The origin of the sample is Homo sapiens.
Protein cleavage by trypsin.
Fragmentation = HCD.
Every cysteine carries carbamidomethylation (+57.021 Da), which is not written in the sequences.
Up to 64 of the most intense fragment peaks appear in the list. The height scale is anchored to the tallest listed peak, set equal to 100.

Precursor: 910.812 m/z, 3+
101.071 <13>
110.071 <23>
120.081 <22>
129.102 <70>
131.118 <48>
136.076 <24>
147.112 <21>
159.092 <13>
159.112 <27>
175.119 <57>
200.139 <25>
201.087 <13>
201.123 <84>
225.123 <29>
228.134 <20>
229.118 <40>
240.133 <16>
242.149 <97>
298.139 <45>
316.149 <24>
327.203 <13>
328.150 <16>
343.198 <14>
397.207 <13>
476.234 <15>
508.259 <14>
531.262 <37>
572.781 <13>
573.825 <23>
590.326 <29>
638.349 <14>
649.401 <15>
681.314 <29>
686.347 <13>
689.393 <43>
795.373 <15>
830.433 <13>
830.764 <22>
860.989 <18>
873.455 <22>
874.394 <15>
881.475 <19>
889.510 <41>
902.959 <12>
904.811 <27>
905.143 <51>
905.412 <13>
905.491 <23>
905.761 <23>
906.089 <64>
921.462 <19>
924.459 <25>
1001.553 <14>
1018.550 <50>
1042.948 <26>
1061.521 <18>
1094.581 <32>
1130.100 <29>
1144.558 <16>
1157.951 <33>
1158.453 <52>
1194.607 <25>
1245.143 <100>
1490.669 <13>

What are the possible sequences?
LQTEAGELSRQLEEKESIVSQLSR, almost certain, 99%

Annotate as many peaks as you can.
175.119 = y1 +R; 590.326 = y5; 689.393 = y6 +V; 889.510 = y8 +SI; 1018.550 = y9 +E; 573.825 = y10 2+ +K; 638.349 = y11 2+ +E; 1001.553 = y17 2+; 1094.581 = y19 2+ +GE; 1130.100 = y20 2+ +A; 1245.143 = y22 2+ +TE; 830.433 = y22 3+; 242.149 = b2 +LQ; 343.198 = b3 +T; 921.462 = b16 2+; 225.123 = b2-NH3; 904.811 = precursor-H2O 3+; 905.143 = precursor-NH3 3+; 101.071 = imm Q; 830.764 = y22 3+ isotope